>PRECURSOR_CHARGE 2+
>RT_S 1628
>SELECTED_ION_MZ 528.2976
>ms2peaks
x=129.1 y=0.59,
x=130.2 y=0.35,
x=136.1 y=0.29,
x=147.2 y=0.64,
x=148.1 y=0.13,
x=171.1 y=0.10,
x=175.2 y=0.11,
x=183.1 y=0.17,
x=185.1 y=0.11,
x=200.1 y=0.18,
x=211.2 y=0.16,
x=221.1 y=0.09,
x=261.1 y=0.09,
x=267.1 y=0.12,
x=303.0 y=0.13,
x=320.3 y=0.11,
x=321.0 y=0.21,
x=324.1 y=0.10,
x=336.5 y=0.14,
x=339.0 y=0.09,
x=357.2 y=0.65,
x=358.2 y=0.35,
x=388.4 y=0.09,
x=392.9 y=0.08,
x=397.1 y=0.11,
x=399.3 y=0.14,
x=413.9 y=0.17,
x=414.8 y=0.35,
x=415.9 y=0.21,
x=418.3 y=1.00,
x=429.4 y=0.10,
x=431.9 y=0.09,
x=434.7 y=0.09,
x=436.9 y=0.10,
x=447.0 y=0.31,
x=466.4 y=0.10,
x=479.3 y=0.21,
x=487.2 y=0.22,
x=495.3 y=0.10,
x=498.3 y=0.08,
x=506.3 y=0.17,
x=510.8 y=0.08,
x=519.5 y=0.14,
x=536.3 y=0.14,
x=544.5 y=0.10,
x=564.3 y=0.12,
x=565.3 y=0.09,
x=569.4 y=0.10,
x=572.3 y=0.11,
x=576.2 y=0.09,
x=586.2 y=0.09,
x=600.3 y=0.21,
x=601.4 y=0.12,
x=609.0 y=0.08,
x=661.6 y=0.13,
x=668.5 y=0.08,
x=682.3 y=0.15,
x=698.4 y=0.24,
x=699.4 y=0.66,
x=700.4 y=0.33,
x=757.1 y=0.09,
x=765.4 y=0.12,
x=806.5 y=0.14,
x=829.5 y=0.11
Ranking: {"YGHEIVPLK": "99%"}
Mods: none
Chemical formula: C50H78N12O13
Calculated mass: 1054.5811 Da
Error: -0.5 ppm
Matched intensity: 43%
Bonds covered: 7 of 8
Precursor neutral mass: 1054.581 Da
Fragment annotation: 129.1 -> y1-H2O; 147.2 -> y1; 221.1 -> b2; 357.2 -> y3; 418.3 -> y7²⁺; 447.0 -> y8²⁺; 487.2 -> b4; 519.5 -> prec-H2O²⁺; 569.4 -> y5; 600.3 -> b5; 698.4 -> y6; 699.4 -> b6; 700.4 -> b6 13C

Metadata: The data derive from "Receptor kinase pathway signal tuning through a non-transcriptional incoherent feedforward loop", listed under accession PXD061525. Material from Arabidopsis thaliana was analysed. Anti-GFP immunoprecipitation of MAKR5-GFP, SDS-PAGE, in-gel trypsin digestion (5 lane slices for shotgun, or MAKR5 band for phospho analysis); nano-LC C18 on an Orbitrap Fusion, DDA top speed, HCD, ion-trap MS2. The sample: treatment: mock; material: seedlings; time: 2 h treatment; extract: anti-GFP immunoprecipitate, MAKR5 gel band 60-100 kDa. The digest was prepared with trypsin. The spectra were recorded on Orbitrap Fusion. MS2 resolution: low (0.5 m/z tolerance).